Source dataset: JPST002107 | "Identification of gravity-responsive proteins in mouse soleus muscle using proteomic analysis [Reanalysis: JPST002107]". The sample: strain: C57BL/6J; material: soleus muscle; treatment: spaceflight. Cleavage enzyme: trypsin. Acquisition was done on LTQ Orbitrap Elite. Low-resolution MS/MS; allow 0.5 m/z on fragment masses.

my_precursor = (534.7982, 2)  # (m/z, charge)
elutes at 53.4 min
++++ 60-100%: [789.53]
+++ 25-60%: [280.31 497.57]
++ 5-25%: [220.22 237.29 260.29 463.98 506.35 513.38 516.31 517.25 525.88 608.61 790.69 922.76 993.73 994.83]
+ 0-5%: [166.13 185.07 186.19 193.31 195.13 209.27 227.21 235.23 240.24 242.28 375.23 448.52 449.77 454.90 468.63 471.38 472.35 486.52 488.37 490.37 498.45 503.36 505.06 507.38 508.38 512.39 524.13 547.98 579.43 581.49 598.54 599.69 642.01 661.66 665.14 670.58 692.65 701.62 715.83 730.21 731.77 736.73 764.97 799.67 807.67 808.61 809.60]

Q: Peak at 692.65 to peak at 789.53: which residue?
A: With a residue mass of 97.05, proline (P) matches the gap of 96.88.

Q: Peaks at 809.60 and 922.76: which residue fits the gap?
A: Observed difference: 113.16. Matching residue: leucine or isoleucine (L/I). Residue mass: 113.08.

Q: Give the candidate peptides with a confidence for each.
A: [Carbamyl]-VHPISTMIK
Certainty: 0.85
Lower-ranked matches: none found

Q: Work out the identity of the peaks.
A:
m/z 242.28: y2-18
m/z 260.29: y2
m/z 280.31: b2
m/z 463.98: y8^2
m/z 490.37: b4
m/z 525.88: precursor-18^2
m/z 579.43: y5
m/z 692.65: y6
m/z 789.53: y7
m/z 790.69: y7 13C
m/z 809.60: b7
m/z 922.76: b8

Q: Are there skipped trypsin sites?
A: There are none.